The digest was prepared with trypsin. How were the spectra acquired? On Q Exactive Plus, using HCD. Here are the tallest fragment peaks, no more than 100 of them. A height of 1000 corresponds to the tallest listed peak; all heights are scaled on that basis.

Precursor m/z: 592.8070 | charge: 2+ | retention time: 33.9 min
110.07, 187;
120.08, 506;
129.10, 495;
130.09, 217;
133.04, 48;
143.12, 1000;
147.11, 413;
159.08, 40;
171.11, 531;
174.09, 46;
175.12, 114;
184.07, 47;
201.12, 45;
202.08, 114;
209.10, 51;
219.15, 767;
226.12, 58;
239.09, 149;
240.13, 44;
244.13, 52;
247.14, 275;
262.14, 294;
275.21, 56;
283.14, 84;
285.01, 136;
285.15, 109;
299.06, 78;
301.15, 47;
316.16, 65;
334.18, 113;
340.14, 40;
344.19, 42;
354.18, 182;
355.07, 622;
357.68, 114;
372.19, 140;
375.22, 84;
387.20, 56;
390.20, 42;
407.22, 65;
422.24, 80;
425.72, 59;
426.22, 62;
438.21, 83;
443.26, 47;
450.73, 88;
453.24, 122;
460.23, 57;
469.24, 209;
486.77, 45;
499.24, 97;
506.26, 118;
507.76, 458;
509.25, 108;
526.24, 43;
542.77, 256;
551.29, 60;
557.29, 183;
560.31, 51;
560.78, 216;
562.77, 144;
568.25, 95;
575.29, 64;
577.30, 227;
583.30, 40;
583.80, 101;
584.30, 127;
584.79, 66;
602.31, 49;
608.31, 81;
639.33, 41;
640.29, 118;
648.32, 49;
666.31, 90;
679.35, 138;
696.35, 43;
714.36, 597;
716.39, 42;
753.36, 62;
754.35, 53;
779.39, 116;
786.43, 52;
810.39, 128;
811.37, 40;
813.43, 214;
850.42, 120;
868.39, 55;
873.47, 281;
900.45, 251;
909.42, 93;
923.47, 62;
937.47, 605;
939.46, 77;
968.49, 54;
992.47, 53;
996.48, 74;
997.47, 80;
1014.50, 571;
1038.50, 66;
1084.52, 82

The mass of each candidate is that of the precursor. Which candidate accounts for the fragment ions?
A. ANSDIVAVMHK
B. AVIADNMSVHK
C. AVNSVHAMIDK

AVNSVHAMIDK, choice C. Number of matched b and y ions: 3 for A, 7 for B and 22 for C.

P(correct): 0.99
Assigned peaks: 110.07 -> immonium H | 129.10 -> y_1-H2O | 130.09 -> y_1-NH3 | 143.12 -> a_2 | 147.11 -> y_1 | 171.11 -> b_2 | 174.09 -> int. NS-CO | 184.07 -> int. NS-H2O | 202.08 -> int. NS | 209.10 -> int. HA | 244.13 -> y_2-H2O | 262.14 -> y_2 | 283.14 -> int. VNS-H2O | 285.15 -> b_3 | 301.15 -> int. VNS | 340.14 -> int. HAM | 344.19 -> a_4 | 354.18 -> b_4-H2O | 357.68 -> y_6^2 | 372.19 -> b_4 | 375.22 -> y_3 | 407.22 -> y_7^2 | 438.21 -> int. NSVH | 450.73 -> y_8^2 | 453.24 -> b_9-H2O^2 | 499.24 -> y_9-NH3^2 | 506.26 -> y_4 | 507.76 -> y_9^2 | 557.29 -> y_10^2 | 577.30 -> y_5 | 583.80 -> p-H2O^2 | 584.30 -> p-NH3^2 | 608.31 -> b_6 | 679.35 -> b_7 | 696.35 -> y_6-H2O | 714.36 -> y_6 | 810.39 -> b_8 | 813.43 -> y_7 | 900.45 -> y_8 | 923.47 -> b_9 | 996.48 -> y_9-H2O | 997.47 -> y_9-NH3 | 1014.50 -> y_9 | 1038.50 -> b_10